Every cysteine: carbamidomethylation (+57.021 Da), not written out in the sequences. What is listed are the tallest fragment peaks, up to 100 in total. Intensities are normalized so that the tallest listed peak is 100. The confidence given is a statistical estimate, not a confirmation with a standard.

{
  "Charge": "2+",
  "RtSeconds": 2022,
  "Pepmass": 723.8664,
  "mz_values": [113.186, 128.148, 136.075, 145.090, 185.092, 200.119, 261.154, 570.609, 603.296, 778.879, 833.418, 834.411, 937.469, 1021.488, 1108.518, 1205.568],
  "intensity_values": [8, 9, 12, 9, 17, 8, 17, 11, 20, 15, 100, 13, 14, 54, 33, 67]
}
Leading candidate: AGLPSSTPCTTINK, probability 0.90
Modifications: only the fixed ones
Chemical formula: C60H103N17O22S
Monoisotopic mass: 1445.7184 Da
Precursor mass error: -0.1 ppm
Bond coverage: 5 of 13
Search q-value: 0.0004
Neutral mass: 1445.718 Da
Fragment ions:
  261.154 y(2)
  833.418 y(7)
  1021.488 y(9)
  1108.518 y(10)
  1205.568 y(11)
  603.296 y(11)++
  185.092 internal PS

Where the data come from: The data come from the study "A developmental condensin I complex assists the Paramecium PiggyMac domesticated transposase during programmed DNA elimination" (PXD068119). In terms of species, the sample is from Paramecium tetraurelia. Enzyme used for proteolysis: trypsin. Spectra were acquired on timsTOF Pro 2.